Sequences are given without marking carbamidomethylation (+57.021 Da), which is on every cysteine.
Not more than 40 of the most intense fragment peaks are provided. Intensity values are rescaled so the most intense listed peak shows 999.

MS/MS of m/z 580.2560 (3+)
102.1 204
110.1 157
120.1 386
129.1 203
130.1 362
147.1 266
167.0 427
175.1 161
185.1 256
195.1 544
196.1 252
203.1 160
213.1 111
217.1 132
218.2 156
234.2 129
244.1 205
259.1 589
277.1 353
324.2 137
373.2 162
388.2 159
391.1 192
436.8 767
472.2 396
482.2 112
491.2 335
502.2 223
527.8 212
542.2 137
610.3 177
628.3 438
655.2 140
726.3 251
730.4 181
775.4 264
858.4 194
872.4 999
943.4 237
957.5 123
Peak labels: 102.1 (a1), 110.1 (imm. H), 120.1 (imm. F), 129.1 (y1-H2O), 147.1 (y1), 218.2 (y2), 259.1 (b2-H2O), 277.1 (b2), 388.2 (y6^2 or b3-H2O), 436.8 (y7^2), 472.2 (y8^2), 491.2 (y4), 527.8 (y9-H2O^2), 610.3 (y10^2 or y5-H2O), 628.3 (y5), 775.4 (y6), 872.4 (y7), 943.4 (y8)
Call: EM[Oxidation]ENFEAPFHCLAK, confident
Monoisotopic mass: 1737.7491 Da | Precursor error: -1.7 ppm | Matched intensity: 58% | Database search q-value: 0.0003 | Observed mass: 1737.746 Da | Order taken from the database: E1-M2, E3-E6, C11-L12

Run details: Peptides were produced with trypsin as the protease. Spectrometer: Orbitrap Fusion Lumos. Fragments were measured at unit resolution, so match them within 0.5 m/z.